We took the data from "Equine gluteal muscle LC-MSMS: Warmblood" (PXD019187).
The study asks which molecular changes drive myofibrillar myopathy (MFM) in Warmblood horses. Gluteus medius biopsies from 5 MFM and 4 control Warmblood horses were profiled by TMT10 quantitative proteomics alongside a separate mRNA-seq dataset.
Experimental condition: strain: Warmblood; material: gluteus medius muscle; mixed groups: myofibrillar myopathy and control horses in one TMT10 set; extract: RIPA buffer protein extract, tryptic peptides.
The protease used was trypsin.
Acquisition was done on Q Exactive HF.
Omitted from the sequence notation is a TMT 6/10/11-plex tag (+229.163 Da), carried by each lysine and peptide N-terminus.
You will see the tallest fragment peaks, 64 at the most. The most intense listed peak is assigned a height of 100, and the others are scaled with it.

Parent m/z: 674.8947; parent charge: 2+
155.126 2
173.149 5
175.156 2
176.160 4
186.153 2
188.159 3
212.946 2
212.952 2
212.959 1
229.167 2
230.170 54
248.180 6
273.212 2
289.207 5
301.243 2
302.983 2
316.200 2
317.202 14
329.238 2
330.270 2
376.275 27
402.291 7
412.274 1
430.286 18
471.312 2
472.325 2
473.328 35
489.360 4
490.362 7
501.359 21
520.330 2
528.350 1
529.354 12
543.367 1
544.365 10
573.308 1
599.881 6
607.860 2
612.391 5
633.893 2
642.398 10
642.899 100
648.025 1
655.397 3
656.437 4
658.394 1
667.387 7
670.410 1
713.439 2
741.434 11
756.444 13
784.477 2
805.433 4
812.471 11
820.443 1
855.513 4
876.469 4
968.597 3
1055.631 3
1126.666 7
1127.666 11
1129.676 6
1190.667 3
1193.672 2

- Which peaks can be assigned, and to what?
  376.275 is y1 +K | 473.328 is y2 +P | 544.365 is y3 +A | 820.443 is y5 +M[+15.9949]E | 317.202 is b1 +S | 430.286 is b2 +L | 529.354 is b3 +V | 805.433 is b5 +M[+15.9949]E | 876.469 is b6 +A | 655.397 is y4-H2O | 756.444 is y5-CH4SO | 855.513 is y6-CH4SO | 968.597 is y7-CH4SO | 412.274 is b2-H2O | 612.391 is b4-CH4SO | 741.434 is b5-CH4SO | 812.471 is b6-CH4SO | 289.207 is a1 | 402.291 is a2 | 501.359 is a3 | 642.899 is p-CH4SO^2 | 230.170 is whole tag

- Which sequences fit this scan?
  SLVM[+15.9949]EAPK (0.99)